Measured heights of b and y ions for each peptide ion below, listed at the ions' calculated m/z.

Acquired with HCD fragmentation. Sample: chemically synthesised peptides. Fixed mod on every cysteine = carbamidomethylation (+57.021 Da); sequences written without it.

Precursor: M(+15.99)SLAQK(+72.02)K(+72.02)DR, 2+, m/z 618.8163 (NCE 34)
175.119:21 "y1"
235.075:35 "b2"
290.146:11 "y2"
345.693:1 "y4^2"
348.159:32 "b3"
409.722:3 "y5^2"
419.196:5 "b4"
445.241:5 "y6^2"
490.262:25 "y3"
501.783:2 "y7^2"
690.378:39 "y4"
747.371:1 "b6"
818.437:55 "y5"
889.474:100 "y6"
1002.558:32 "y7"
1089.590:17 "y8"

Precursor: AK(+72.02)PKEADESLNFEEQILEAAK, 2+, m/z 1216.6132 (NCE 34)
147.113:62 "y1"
218.150:72 "y2"
289.187:98 "y3"
369.213:13 "b3"
418.230:81 "y4"
531.314:100 "y5"
626.351:17 "b5"
644.398:26 "y6"
901.499:25 "y8"
951.460:20 "b16^2"
1030.542:44 "y9"
1141.573:20 "b10"
1177.610:37 "y10"
1255.616:37 "b11"
1291.653:43 "y11"
1491.769:41 "y13"
1620.812:22 "y14"

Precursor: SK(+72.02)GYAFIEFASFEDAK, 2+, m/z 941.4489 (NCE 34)
147.113:8 "y1"
218.150:22 "y2"
288.155:68 "b2"
333.177:20 "y3"
345.177:100 "b3"
462.219:18 "y4"
508.240:9 "b4"
579.277:8 "b5"
609.288:26 "y5"
696.320:49 "y6"
726.346:4 "b6"
767.357:36 "y7"
839.430:5 "b7"
914.425:41 "y8"
968.472:2 "b8"
1043.468:56 "y9"
1156.552:41 "y10"
1303.620:43 "y11"
1374.658:34 "y12"
1537.721:8 "y13"
1594.742:28 "y14"